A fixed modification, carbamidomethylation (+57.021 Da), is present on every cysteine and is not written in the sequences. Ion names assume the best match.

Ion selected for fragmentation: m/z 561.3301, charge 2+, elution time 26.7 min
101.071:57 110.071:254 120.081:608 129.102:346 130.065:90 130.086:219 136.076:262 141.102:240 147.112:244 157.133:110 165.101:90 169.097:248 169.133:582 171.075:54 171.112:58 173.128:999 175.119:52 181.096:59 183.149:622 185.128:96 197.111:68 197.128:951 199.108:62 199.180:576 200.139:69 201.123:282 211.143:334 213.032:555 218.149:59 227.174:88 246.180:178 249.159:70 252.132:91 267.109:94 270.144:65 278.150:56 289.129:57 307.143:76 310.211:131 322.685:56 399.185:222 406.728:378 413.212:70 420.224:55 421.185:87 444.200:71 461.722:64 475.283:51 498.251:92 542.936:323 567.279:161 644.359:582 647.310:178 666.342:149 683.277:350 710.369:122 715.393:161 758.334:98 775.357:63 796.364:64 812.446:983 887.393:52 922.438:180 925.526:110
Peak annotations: 147.11 (y1 +K), 246.18 (y2 +V), 644.36 (y6), 322.69 (y6²⁺), 715.39 (y7 +A), 812.45 (y8 +P), 406.73 (y8²⁺), 925.53 (y9 +L), 197.13 (b2 +VP), 310.21 (b3 +L), 129.10 (y1-H2O), 130.09 (y1-NH3), 169.13 (a2), 252.13 (internal APT-H2O), 270.14 (internal APT), 399.19 (internal PTAE), 498.25 (internal PTAEV), 567.28 (internal PAPTAE)
Peptide candidates:
#1 VPLPAPTAEVK | confident
Modifications: none; Chemical formula: C52H88N12O15; Error: -3.2 ppm; Matched intensity: 40%; Cleavages seen: 6 of 10; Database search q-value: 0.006; Protein match: Ribosome-recycling factor, mitochondrial (DASC09_033110, A0AAV5QN24); Location: 183-193; Stretches of unproven order: V1-P2, P6-E9

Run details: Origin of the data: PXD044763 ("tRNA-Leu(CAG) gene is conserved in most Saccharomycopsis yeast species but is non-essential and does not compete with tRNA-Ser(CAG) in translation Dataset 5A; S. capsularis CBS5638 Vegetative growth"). Sample species: Saccharomycopsis capsularis. Sample details: strain: CBS5638; material: cells; time: 3 days (vegetative growth); medium: YPD agar. The digesting enzyme was trypsin. Precursors were fragmented using HCD; instrument: Q Exactive.